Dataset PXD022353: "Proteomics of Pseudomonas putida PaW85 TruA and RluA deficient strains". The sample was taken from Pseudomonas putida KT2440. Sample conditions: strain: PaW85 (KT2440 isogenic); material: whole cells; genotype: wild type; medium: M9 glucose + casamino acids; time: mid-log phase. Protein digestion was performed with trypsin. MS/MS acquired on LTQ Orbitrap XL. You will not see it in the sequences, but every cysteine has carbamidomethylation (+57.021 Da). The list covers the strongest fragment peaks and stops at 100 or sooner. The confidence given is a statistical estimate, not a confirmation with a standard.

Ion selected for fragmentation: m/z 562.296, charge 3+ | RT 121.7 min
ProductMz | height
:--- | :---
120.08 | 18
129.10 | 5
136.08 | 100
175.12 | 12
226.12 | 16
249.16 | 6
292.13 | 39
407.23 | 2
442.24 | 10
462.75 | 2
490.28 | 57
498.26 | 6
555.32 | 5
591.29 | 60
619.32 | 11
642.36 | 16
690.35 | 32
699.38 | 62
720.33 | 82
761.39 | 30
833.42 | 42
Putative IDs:
  RGLDLSGPQAAEPAFR - 99%
Modified residues: none; Theoretical neutral mass: 1683.8693 Da; Bond coverage: 9 of 15; Protein match: Anthranilate synthase component 1 (trpE, Q88QS1); Organism: Pseudomonas putida; Order not fixed by the main ion series: R1-D4, P8-Q9, P13-F15
Peak labels:
120.08  F immonium
175.12  y1
226.12  internal PQ
442.24  b4
462.75  b9++
490.28  y4
498.26  b10++
555.32  b5
619.32  y5
642.36  b6
690.35  y6
699.38  b7
761.39  y7
Further peaks fit a co-eluting peptide: AGYLEGMVER [z=2] - b3 292.13, y5 591.29, y6 720.33, y7 833.42